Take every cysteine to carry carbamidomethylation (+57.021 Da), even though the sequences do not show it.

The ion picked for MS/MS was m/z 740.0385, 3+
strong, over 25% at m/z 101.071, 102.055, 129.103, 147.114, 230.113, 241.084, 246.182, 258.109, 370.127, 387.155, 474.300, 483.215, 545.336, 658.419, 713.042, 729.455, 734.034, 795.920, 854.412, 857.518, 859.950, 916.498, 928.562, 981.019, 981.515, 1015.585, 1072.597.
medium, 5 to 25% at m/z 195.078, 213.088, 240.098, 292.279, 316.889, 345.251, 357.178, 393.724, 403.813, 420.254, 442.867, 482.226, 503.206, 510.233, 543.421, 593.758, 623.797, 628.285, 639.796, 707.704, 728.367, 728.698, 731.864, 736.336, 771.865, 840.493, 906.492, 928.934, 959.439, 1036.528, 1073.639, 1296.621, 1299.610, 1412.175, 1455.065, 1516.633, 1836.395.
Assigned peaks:
- 101.07: a1
- 102.06: imm E
- 129.10: y1-H2O
- 147.11: y1
- 230.11: a2
- 240.10: b2-H2O
- 241.08: b2-NH3
- 246.18: y2
- 258.11: b2
- 345.25: y3
- 370.13: b3-NH3
- 387.16: b3
- 420.25: y8-H2O++
- 474.30: y4
- 482.23: b4-H2O
- 483.22: b4-NH3
- 545.34: y5
- 593.76: b10-NH3++
- 628.29: b5
- 658.42: y6
- 729.46: y7
- 731.86: y14++
- 734.03: prec-H2O+++
- 736.34: b13-H2O++
- 771.87: b14-H2O++
- 795.92: y15++
- 840.49: y8-NH3
- 854.41: b7-NH3
- 857.52: y8
- 859.95: y16++
- 916.50: y17++
- 928.56: y9
- 928.93: b17-NH3++
- 981.02: y18++
- 981.52: y18++ isotope
- 1015.59: y10
- 1036.53: y19-H2O++
- 1072.60: y11
Top hit: QEELQKDM[Oxidation]QGSAQALAEVVK
Estimated confidence: 0.99
Modifications: oxidation on M8
Elemental formula: C92H156N26O35S
Calculated monoisotopic mass: 2217.0947 Da
Mass error: -0.5 ppm
Share of listed intensity explained: 77%
Bonds covered: 16 of 19
Source protein: Dystonin (DST, Q03001)
Location: 3686-3705
Taxon: Homo sapiens
Precursor neutral mass: 2217.094 Da
Order not shown by the fragments: Q1-E2, D7-Q9

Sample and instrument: The sample comes from Homo sapiens. Digestion enzyme: trypsin. The experiment used HCD for fragmentation.